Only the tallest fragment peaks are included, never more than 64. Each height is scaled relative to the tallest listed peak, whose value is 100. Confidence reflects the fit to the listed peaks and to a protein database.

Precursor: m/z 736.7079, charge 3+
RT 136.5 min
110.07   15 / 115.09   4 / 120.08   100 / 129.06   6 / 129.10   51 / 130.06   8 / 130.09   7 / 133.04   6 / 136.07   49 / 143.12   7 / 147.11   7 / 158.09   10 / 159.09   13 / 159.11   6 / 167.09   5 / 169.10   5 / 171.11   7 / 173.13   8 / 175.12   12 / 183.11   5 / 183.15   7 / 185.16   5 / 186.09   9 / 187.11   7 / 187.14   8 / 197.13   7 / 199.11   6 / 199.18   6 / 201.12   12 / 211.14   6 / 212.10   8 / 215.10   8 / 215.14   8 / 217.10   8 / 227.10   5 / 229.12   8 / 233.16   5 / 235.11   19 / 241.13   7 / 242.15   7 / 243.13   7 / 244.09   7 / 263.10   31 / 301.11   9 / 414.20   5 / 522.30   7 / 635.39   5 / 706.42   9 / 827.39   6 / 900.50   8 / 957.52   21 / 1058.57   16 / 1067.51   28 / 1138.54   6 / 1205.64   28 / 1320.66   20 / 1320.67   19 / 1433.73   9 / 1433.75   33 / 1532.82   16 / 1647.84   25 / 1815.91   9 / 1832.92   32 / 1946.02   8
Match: FDLGQDVIDFTGH[+57.0215]ALALYR
Probability correct: 90%
Molecular formula: C101H150N26O30
Precursor error: +0.3 ppm
Intensity explained: 64%
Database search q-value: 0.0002
Neutral mass: 2207.102 Da
Peak labels: 110.07: immonium H; 120.08: immonium F; 136.07: immonium Y; 143.12: int(LG-CO); 158.09: y1-NH3; 171.11: int(LG); 175.12: y1; 186.09: int(GQ); 187.11: int(DV-CO); 201.12: int(DL-CO); 215.10: int(DV); 229.12: int(DL); 235.11: a2; 244.09: int(QD); 263.10: b2; 301.11: int(GQD); 414.20: int(DLGQ); 522.30: y4; 635.39: y5; 706.42: y6; 900.50: y7; 957.52: y8; 1058.57: y9; 1205.64: y10; 1320.67: y11; 1433.75: y12; 1532.82: y13; 1647.84: y14; 1815.91: y16-NH3; 1832.92: y16

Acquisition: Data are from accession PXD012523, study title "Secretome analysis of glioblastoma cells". In terms of species, the sample is from Homo sapiens. Recorded for this sample: strain: LN308 glioblastoma cell line; material: conditioned medium (secretome); medium: serum-free DMEM; extract: ethanol-precipitated proteins, tryptic digest. Digest: trypsin. Note that the instrument was Q Exactive.